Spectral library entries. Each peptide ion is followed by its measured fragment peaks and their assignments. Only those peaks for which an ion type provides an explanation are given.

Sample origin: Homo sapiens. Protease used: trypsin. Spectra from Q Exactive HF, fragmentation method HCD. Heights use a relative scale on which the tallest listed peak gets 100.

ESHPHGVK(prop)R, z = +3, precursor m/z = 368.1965
84.045	20	immonium E-H2O
102.056	21	a1+
110.072	100	immonium H
175.120	21	y1+
189.088	7	a2+
199.072	7	b2-H2O+
207.125	23	int HP-CO
225.099	16	int SH
235.120	44	int HP
285.625	16	b5-H2O++
296.173	21	y7+++
325.184	8	y8+++
326.699	64	y5++
336.131	32	b3-H2O+
342.218	7	y2-NH3+
359.240	28	y2+
362.194	67	parent-H2O+++
375.225	65	y6++
458.310	14	y3+
515.332	89	y4+
652.390	22	y5+
749.443	23	y6+
Confidence: 90%

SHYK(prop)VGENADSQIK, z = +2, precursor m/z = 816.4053
129.103	14	y1-H2O+
130.087	6	y1-NH3+
147.113	13	y1+
197.104	11	a2+
207.088	5	b2-H2O+
225.099	100	b2+
260.197	10	y2+
348.192	13	int YK(prop)
370.150	5	b3-H2O+
388.162	40	b3+
447.259	6	int YK(prop)V
475.289	22	y4+
572.284	46	b4+
590.317	8	y5+
643.355	6	a5+
671.350	26	b5+
728.373	5	b6+
772.892	9	y13++
775.396	11	y7+
807.405	6	parent-H2O++
807.891	6	parent-NH3++
857.416	9	b7+
904.436	6	y8+
961.461	60	y9+
971.458	5	b8+
1042.506	7	b9+
1060.530	41	y10+
1157.518	9	b10+
1244.649	31	y11+
1372.610	7	b12+
1407.717	45	y12+
Confidence: 90%